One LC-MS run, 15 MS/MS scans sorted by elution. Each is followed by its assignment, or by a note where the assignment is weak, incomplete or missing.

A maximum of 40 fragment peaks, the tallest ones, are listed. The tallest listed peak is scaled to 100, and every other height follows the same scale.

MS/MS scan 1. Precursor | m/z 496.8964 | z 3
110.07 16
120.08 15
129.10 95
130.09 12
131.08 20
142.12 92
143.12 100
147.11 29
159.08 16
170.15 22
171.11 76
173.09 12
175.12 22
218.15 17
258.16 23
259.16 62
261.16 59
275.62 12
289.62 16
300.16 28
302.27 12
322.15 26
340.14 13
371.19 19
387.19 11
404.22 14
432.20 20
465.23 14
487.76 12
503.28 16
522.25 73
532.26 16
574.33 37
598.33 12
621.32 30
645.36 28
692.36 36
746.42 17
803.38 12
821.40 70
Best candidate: GDHNM[Oxidation]ATTAAVQEK - 90%
Explained peaks: 110.07: immonium H, 129.10: y1-H2O+, 130.09: y1-NH3+, 147.11: y1+, 387.19: y3-NH3+, 404.22: y3+, 503.28: y4+, 574.33: y5+, 645.36: y6+, 746.42: y7+

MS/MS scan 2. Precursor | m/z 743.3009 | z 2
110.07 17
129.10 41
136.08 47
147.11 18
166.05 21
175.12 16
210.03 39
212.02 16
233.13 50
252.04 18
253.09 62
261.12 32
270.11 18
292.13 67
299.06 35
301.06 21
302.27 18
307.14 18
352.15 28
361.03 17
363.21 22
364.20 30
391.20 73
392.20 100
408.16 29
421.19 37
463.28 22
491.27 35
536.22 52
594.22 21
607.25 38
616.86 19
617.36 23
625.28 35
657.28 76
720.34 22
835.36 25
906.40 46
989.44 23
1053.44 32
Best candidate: GDPYM[Oxidation]ADIAN[Deamidated]NC[Carbamidomethyl]K - 95%
Explained peaks: 129.10: y1-H2O+, 136.08: immonium Y, 147.11: y1+, 270.11: b3+, 307.14: y2+, 352.15: y6-NH3++, 408.16: internal PYM[Oxidation], 421.19: y3+, 536.22: y4+, 594.22: internal PYM[Oxidation]AD, 607.25: y5+, 625.28: y11-CH4SO++, 657.28: y11++, 720.34: y6+, 835.36: y7+, 906.40: y8+, 989.44: y9-CH4SO+, 1053.44: y9+

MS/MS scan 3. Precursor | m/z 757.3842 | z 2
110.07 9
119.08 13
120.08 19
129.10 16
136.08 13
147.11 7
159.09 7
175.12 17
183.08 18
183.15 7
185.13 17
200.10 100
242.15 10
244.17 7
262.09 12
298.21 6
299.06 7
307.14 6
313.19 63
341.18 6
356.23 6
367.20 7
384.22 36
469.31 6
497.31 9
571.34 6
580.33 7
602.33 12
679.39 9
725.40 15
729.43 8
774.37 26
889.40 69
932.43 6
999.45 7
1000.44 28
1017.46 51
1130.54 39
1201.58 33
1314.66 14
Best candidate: AQLALQN[Deamidated]GDENLAR - 99%
Explained peaks: 175.12: y1+, 183.08: b2-NH3+, 185.13: internal LA, 200.10: b2+, 242.15: internal QL, 298.21: internal LAL, 313.19: b3+, 356.23: a4+, 367.20: b4-NH3+, 384.22: b4+, 469.31: a5+, 497.31: b5+, 602.33: y5+, 774.37: y7+, 889.40: y8+, 999.45: y9-H2O+, 1000.44: y9-NH3+, 1017.46: y9+, 1130.54: y10+, 1201.58: y11+, 1314.66: y12+

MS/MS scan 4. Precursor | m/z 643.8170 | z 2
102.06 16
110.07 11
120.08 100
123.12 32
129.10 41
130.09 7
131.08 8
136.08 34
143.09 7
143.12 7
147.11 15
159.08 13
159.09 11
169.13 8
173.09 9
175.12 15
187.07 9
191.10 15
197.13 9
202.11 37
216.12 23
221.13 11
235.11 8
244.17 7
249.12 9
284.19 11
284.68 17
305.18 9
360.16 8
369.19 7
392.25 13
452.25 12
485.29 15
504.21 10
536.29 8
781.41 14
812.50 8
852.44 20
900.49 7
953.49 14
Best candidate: AN[Deamidated]FTATDIFTGK - 98%
Explained peaks: 120.08: immonium F, 129.10: y1-H2O+, 130.09: y1-NH3+, 147.11: y1+, 159.08: a2+, 187.07: b2+, 305.18: y3+, 452.25: y4+, 781.41: y7+, 953.49: y9+

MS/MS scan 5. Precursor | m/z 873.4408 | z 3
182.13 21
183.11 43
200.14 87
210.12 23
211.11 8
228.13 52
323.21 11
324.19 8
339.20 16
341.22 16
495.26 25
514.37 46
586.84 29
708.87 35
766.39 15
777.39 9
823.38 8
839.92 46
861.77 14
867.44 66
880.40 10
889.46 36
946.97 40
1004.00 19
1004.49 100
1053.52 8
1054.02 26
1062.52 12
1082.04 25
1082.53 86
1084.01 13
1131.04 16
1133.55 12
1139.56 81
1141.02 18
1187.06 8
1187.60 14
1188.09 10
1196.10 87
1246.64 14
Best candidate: QVLNGVN[Deamidated]DVFDEDTQRGTDLIIR - 80%; or QVLN[Deamidated]GVNDVFDEDTQRGTDLIIR - 15%
The fragments leave the site open.
Explained peaks (first sequence): 200.14: a2+, 210.12: b2-H2O+, 211.11: b2-NH3+, 228.13: b2+, 323.21: b3-H2O+, 324.19: b3-NH3+, 341.22: b3+, 495.26: b5-NH3+, 514.37: y4+, 586.84: y10++, 708.87: y12++, 766.39: y13++, 839.92: y14++, 867.44: parent-H2O+++, 889.46: y15++, 946.97: y16++, 1004.49: y17++, 1054.02: y18++, 1082.53: y19++, 1131.04: y20-NH3++, 1139.56: y20++, 1196.10: y21++

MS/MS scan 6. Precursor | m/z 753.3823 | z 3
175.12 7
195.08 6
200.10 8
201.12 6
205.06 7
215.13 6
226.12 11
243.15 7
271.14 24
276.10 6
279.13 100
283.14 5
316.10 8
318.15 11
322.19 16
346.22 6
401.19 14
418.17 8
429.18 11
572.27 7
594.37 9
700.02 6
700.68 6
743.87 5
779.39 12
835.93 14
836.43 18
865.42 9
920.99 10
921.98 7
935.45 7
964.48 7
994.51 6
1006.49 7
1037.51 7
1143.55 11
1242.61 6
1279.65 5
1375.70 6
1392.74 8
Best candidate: AAQM[Oxidation]GILALMVHEELNNKPY - 90%
Explained peaks: 200.10: internal AQ, 205.06: internal M[Oxidation]G, 243.15: a3+, 271.14: b3+, 276.10: internal QM[Oxidation], 279.13: y2+, 318.15: internal M[Oxidation]GI, 418.17: b4+, 572.27: y9++, 743.87: y12++, 779.39: y13++, 835.93: y14++, 836.43: y14++ M+1, 920.99: y16++, 994.51: y17++, 1006.49: y8+, 1143.55: y9+, 1242.61: y10+

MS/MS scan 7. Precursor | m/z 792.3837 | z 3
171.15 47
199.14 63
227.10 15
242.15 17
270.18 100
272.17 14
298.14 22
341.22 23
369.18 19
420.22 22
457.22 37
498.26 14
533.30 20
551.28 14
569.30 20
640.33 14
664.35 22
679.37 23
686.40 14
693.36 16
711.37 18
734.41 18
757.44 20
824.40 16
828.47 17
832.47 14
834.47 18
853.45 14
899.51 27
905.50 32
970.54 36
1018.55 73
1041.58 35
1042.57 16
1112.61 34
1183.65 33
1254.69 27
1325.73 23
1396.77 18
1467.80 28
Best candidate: HYGVPGVNVDGQDMLQMLSTGR isolated at M+1 - 90%
Explained peaks: 420.22: y4+, 457.22: b4+, 533.30: y5+, 664.35: y6+, 905.50: y8+

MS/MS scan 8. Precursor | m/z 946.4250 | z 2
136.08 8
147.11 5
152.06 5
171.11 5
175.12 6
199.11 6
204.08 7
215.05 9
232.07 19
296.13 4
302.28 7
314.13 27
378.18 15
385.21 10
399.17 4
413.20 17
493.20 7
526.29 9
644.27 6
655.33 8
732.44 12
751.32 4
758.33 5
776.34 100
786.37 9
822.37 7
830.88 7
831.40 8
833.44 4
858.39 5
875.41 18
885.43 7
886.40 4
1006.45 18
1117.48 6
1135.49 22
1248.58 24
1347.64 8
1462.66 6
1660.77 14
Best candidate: AC[Carbamidomethyl]PTDVLEMVPWDGC[Propionamide]K - 75%; or none of these - 25%
Explained peaks: 147.11: y1+, 171.11: internal PT-CO, 199.11: internal PT, 204.08: a2+, 232.07: b2+, 296.13: internal PTD-H2O, 314.13: internal PTD, 378.18: y3+, 399.17: internal PWD, 413.20: internal PTDV, 493.20: y4+, 526.29: internal PTDVL, 644.27: b6+, 655.33: internal PTDVLE, 758.33: y6-H2O+, 776.34: y6+, 822.37: y14-NH3++, 830.88: y14++, 875.41: y7+, 886.40: b8+, 1006.45: y8+, 1117.48: y9-H2O+, 1135.49: y9+, 1248.58: y10+, 1347.64: y11+, 1462.66: y12+, 1660.77: y14+

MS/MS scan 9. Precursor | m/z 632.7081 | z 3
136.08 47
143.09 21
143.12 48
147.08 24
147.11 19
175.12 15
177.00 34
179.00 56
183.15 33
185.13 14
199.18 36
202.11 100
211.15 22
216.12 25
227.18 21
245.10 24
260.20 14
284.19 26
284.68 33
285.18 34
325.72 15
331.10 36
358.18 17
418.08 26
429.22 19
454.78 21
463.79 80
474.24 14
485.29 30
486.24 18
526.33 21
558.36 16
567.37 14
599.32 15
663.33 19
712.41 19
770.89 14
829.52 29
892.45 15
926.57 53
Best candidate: LLPM[Oxidation]LAGIGSPGTIQAVLK isolated at M+1 - 90%
Explained peaks: 147.11: y1+, 199.18: a2+, 227.18: b2+, 260.20: y2+, 358.18: internal LPM[Oxidation], 429.22: internal PM[Oxidation]LA, 454.78: y9-H2O++, 463.79: y9++, 486.24: internal PM[Oxidation]LAG, 558.36: y5+, 599.32: internal PM[Oxidation]LAGI, 712.41: b7+, 829.52: y8+, 926.57: y9+

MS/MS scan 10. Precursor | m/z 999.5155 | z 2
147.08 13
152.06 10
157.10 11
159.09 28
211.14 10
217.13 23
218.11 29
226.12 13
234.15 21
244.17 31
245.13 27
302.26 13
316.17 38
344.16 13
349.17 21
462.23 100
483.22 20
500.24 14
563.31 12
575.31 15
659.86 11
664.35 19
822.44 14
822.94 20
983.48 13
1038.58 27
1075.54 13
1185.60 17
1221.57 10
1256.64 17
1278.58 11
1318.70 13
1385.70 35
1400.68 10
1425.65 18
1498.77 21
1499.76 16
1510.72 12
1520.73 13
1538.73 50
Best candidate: GVSANAIEAFNFLTTLN[Deamidated]SK - 99%
Explained peaks: 157.10: b2+, 226.12: b3-H2O+, 234.15: y2+, 344.16: internal SANA, 349.17: y3+, 483.22: b6-NH3+, 500.24: b6+, 563.31: y5+, 664.35: y6+, 1185.60: y10+, 1221.57: b12+, 1256.64: y11+, 1385.70: y12+, 1498.77: y13+

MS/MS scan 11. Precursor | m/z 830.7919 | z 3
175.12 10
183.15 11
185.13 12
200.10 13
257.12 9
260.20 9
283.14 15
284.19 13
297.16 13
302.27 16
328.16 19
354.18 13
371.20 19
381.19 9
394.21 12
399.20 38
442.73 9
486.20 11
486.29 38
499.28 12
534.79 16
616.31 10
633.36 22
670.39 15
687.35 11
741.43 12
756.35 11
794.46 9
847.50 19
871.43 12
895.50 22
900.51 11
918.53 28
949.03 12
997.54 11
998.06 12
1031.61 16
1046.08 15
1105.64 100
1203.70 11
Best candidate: AAGAGAPPPPPLAASSAPLTYVMLLR isolated at M+1 - 90%
Explained peaks: 175.12: y1+, 200.10: b3+, 257.12: internal AGAG, 297.16: internal AGAP, 328.16: b5+, 371.20: a6+, 381.19: b6-H2O+, 399.20: b6+, 794.46: y6+, 895.50: y7+, 900.51: y17++, 949.03: y18++, 997.54: b12+, 1046.08: y20++, 1105.64: y9+

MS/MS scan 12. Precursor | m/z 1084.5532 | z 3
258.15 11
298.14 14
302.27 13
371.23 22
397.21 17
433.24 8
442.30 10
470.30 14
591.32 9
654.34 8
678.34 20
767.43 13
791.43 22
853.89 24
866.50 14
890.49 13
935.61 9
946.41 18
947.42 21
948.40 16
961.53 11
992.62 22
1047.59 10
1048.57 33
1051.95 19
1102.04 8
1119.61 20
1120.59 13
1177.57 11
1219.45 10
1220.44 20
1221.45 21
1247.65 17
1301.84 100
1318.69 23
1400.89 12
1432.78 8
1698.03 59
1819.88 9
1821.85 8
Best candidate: SSNTMLFSDRPADVNALIAQASAVLSSAGAASK isolated at M+1 - 90%
Explained peaks: 258.15: internal SAV, 371.23: internal SAVL, 433.24: y5+, 591.32: y7+, 678.34: y8+, 791.43: y9+, 853.89: b16++, 890.49: y10+, 961.53: y11+, 1048.57: y12+, 1102.04: b21++, 1119.61: y13+, 1247.65: y14+, 1318.69: y15+, 1819.88: b17+

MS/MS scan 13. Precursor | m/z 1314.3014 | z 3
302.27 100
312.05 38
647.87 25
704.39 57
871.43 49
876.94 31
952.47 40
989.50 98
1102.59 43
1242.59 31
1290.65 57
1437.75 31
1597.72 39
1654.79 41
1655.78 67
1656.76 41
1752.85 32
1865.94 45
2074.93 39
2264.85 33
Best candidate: GIVSDDGARPLSDIENLLGGM[Oxidation]SAGC[Carbamidomethyl]FSTLGNNPFDVVK isolated at M+2 - 60%; or none of these - 40%
Explained peaks: 704.39: y6+, 871.43: b9+, 876.94: b17++, 989.50: y9+, 1102.59: y10+, 1242.59: b25-H2O++, 1290.65: y12+, 1437.75: y13+, 1654.79: y15+, 1655.78: y15+ M+1, 1752.85: b17+, 1865.94: b18+

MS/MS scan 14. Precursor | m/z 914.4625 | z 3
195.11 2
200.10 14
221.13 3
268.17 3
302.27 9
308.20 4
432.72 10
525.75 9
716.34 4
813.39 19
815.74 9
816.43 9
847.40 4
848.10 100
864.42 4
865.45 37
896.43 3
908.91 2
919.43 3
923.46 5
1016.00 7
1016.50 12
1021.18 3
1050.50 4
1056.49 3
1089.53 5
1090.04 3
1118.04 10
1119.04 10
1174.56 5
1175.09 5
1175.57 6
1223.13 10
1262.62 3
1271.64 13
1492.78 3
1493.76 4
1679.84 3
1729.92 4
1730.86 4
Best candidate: AQPPLGFWDPLGLLADADQERFER - 90%
Explained peaks: 200.10: b2+, 268.17: internal PLG, 308.20: internal PPL, 432.72: y6++, 525.75: y8++, 716.34: internal PLGFWD, 815.74: y21+++, 847.40: y6-NH3+, 848.10: y22+++, 864.42: y6+, 865.45: y15++, 1016.00: y17++, 1016.50: y17++ M+1, 1050.50: y8+, 1089.53: y18++, 1118.04: y19++, 1223.13: y21++, 1262.62: b12-NH3+, 1271.64: y22++

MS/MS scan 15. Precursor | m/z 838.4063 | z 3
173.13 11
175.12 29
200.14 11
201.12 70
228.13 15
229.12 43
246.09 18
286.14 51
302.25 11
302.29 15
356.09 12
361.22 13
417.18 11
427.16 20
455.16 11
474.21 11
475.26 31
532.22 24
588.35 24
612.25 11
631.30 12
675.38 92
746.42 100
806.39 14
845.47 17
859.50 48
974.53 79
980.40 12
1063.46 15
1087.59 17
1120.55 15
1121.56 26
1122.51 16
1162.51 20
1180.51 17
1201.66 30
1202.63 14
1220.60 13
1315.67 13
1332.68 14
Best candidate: DLGMDPSTYTVMNLDLASLNSVR isolated at M+1 - 99%
Explained peaks: 175.12: y1+, 200.14: internal NL-CO, 201.12: a2+, 228.13: internal NL, 229.12: b2+, 246.09: internal MN, 286.14: b3+, 361.22: y3+, 417.18: b4+, 474.21: internal MNLD, 475.26: y4+, 588.35: y5+, 675.38: y6+, 746.42: y7+, 859.50: y8+, 974.53: y9+, 980.40: b9+, 1162.51: b11-H2O+, 1180.51: b11+, 1201.66: y11+, 1315.67: y12-NH3+

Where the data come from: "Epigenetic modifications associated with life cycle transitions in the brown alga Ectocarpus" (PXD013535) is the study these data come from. The sample was sourced from Ectocarpus siliculosus. Histones acid-extracted from isolated nuclei, TCA-precipitated, separated on 14% SDS-PAGE; bands excised and digested with trypsin/LysC (or chymotrypsin, ArgC, elastase); nanoLC-MS/MS on Q Exactive HF-X or TripleTOF 6600, Mascot search. Experimental condition: strain: Ec32; material: histones from isolated nuclei; extract: acid-extracted histones, SDS-PAGE gel band, protease digest. The digestion used trypsin. MS2 spectra: HCD, acquired on Q Exactive HF-X.